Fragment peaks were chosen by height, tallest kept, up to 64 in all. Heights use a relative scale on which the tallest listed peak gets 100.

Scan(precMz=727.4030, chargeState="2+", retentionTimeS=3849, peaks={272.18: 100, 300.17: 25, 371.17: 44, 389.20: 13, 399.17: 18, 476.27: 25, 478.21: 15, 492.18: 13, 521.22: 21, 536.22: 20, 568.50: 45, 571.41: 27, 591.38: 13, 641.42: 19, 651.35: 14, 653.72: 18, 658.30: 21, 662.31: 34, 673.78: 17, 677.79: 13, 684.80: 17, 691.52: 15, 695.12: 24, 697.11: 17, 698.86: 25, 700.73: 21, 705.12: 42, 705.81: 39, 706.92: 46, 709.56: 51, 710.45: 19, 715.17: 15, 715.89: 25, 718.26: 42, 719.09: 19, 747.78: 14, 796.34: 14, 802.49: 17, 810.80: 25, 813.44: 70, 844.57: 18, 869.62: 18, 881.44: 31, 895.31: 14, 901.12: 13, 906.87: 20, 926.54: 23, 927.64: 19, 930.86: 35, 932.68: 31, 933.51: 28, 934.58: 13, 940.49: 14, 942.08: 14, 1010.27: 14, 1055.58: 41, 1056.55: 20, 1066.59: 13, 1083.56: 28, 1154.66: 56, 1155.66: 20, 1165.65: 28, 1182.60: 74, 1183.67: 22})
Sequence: WLVELNQEAVPR (prob. 99%)
Mods: none
Chemical formula: C66H104N18O19
Calculated mass: 1452.7725 Da
Precursor mass error: +13.0 ppm
Bonds covered: 7 of 11
Interpreted peaks: 571.41 (y5), 813.44 (y7), 926.54 (y8), 1055.58 (y9), 1154.66 (y10), 300.17 (b2), 399.17 (b3), 641.42 (b5), 1083.56 (b9), 1182.60 (b10), 1066.59 (b9-NH3), 1165.65 (b10-NH3), 272.18 (y2 or a2), 371.17 (y3 or a3), 718.26 (prec-H2O²⁺), 1056.55 (y9 13C), 1155.66 (y10 13C), 1183.67 (b10 13C)

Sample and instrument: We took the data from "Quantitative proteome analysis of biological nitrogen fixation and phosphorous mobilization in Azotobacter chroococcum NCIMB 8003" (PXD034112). The sample: organism: Azotobacter chroococcum; strain: NCIMB 8003; material: cells. The digestion used trypsin. Instrument: Orbitrap Fusion; fragmentation: CID. Fragment tolerance: 0.5 m/z.